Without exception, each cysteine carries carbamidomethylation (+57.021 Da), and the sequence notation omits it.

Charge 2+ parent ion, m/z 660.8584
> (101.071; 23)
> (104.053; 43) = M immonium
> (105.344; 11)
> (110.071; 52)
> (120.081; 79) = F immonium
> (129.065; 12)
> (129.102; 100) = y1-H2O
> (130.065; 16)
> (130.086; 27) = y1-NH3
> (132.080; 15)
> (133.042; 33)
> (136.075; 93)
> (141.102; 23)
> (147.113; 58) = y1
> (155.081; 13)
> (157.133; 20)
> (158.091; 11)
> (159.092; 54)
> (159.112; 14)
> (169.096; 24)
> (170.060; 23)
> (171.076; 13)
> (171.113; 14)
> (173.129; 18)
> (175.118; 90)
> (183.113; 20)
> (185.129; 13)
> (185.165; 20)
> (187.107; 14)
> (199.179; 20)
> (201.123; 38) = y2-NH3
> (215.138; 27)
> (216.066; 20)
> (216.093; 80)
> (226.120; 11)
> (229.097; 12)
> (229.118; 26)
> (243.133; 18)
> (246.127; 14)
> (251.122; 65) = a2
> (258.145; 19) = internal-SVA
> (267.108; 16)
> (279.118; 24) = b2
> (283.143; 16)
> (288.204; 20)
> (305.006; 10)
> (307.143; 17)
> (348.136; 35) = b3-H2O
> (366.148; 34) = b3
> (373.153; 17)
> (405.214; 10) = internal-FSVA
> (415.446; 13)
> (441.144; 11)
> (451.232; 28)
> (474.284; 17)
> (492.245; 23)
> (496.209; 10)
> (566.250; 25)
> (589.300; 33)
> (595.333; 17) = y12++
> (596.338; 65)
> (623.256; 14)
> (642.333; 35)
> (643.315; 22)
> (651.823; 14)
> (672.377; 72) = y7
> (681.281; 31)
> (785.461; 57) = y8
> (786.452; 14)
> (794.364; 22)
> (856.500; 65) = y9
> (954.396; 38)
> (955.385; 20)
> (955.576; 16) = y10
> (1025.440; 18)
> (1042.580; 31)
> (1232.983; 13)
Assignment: MFSVALGGRPSAK (0.99)
Elemental formula: C58H97N17O16S
Calculated monoisotopic mass: 1319.7020 Da
Precursor mass error: +0.2 ppm
Matched intensity: 34%
Cleavages seen: 7 of 12
Measured neutral mass: 1319.702 Da
Residues whose order the peaks leave open: G7-A12

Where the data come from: Proteolytic enzyme: trypsin. Spectra were recorded on Q Exactive HF-X using HCD fragmentation.